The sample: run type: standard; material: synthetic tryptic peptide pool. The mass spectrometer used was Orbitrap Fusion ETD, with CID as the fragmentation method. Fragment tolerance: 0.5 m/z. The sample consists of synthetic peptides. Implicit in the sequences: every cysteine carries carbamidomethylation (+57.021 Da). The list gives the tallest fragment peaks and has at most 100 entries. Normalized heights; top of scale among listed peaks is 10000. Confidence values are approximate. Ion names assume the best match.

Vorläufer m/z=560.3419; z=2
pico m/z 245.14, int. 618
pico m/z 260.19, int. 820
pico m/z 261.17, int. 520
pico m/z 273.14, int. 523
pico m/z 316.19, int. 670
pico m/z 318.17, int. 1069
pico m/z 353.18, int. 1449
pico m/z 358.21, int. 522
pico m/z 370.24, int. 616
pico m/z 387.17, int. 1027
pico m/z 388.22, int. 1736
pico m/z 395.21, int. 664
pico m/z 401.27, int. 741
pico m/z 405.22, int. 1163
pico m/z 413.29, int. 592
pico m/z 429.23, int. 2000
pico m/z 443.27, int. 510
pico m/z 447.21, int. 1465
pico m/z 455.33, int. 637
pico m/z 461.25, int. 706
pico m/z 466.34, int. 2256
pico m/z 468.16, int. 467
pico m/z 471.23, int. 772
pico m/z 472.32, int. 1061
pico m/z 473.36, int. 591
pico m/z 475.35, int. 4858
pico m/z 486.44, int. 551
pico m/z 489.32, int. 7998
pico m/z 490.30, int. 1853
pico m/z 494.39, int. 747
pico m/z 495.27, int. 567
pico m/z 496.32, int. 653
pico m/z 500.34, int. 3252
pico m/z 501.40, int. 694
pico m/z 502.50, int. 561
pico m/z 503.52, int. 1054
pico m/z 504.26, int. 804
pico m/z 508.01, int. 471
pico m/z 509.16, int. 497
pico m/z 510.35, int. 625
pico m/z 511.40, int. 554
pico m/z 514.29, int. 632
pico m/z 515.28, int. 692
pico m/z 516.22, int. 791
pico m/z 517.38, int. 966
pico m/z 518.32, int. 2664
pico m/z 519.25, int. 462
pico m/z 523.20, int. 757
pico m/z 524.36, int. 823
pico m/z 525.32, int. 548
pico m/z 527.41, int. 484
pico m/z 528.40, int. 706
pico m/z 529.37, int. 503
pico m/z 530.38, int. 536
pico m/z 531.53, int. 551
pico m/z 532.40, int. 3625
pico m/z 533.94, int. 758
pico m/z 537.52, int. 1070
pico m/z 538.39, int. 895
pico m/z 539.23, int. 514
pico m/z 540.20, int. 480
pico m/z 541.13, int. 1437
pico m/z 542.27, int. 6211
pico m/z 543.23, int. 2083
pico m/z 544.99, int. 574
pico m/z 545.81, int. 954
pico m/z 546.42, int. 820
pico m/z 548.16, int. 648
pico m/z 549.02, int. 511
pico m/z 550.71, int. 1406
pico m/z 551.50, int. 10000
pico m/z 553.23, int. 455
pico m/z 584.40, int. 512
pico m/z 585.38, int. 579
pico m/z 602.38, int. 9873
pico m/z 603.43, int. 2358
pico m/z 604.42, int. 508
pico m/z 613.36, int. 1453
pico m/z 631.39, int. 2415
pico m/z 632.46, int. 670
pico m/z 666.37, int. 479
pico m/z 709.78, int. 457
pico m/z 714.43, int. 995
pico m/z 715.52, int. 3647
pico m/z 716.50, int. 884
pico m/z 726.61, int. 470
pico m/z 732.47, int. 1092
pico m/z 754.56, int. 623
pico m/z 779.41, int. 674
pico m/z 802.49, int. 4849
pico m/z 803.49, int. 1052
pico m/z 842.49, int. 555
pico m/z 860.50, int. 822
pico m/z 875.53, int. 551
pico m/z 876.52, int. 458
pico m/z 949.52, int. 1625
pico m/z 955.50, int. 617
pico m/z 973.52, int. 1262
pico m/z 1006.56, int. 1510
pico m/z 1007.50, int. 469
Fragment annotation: {"260.19": "y2", "388.22": "y3", "489.32": "y4", "602.38": "y5", "715.52": "y6", "802.49": "y7", "949.52": "y8", "475.35": "y8^2+", "1006.56": "y9", "318.17": "b3", "405.22": "b4", "518.32": "b5", "631.39": "b6", "732.47": "b7", "860.50": "b8", "973.52": "b9", "370.24": "y3-H2O", "471.23": "y4-H2O", "584.40": "y5-H2O", "585.38": "y5-NH3", "387.17": "b4-H2O", "500.34": "b5-H2O", "613.36": "b6-H2O", "714.43": "b7-H2O", "842.49": "b8-H2O", "955.50": "b9-H2O", "551.50": "prec-H2O^2+", "490.30": "y4 isotope", "501.40": "b5-H2O isotope", "519.25": "b5 isotope", "603.43": "y5 isotope", "632.46": "b6 isotope", "716.50": "y6 isotope", "803.49": "y7 isotope", "1007.50": "y9 isotope"}
Candidate: LGFSILTQLK
ID confidence: 0.99
Modified residues: none; Elemental formula: C53H90N12O14; Calculated monoisotopic mass: 1118.6699 Da; Matched intensity: 57%; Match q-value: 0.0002; Neutral mass: 1118.669 Da; Specificity: one end was not made by the enzyme; Order not shown by the fragments: none